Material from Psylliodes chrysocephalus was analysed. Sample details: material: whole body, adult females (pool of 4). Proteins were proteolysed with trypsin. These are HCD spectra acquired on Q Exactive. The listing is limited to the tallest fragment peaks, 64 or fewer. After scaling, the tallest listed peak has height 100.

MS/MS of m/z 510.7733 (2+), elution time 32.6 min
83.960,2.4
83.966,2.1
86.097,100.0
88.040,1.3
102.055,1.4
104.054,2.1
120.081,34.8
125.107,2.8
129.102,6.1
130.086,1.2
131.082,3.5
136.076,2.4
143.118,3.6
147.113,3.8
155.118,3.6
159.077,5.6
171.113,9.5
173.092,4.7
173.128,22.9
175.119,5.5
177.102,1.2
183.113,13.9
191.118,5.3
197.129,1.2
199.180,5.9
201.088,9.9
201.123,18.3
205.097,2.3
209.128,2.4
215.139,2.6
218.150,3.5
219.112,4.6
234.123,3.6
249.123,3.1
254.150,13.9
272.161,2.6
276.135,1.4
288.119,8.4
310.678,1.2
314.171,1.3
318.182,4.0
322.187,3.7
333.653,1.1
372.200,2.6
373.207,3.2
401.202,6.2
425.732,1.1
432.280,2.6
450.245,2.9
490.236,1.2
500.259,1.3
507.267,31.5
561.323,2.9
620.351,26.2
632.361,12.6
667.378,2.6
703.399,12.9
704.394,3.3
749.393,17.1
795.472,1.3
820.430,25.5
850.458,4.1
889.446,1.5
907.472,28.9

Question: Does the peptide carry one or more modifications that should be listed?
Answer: No modification to report.

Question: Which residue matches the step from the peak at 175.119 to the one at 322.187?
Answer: The difference is 147.068, which corresponds to phenylalanine (F), residue mass 147.068.

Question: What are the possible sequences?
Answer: LSAELGQFR (90%)

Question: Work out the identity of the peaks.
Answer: L/I immonium = 86.10; F immonium = 120.08; y4 = 507.27; y5 = 620.35; y7 = 820.43; a2 = 173.13; b2 = 201.12; y6 = 749.39; b3-H2O = 254.15; b2-H2O = 183.11; AE internal = 201.09; SAE internal = 288.12; b4 = 401.20; SA internal = 159.08; y1 = 175.12; AE-CO internal = 173.09; y2 = 322.19; SA-CO internal = 131.08; a4 = 373.21; y3 = 450.25; b3 = 272.16; y8-H2O = 889.45; E immonium = 102.06; QF internal = 276.14; AEL internal = 314.17; y4-NH3 = 490.24; y5 2+ = 310.68
Another precursor seems to contribute: IGFAAETIAK/2 at m/z 510.79, with y1 = 147.11; b2 = 171.11; y2 = 218.15; b3 = 318.18; y4 = 432.28; y5 = 561.32; y6 = 632.36; y7 = 703.40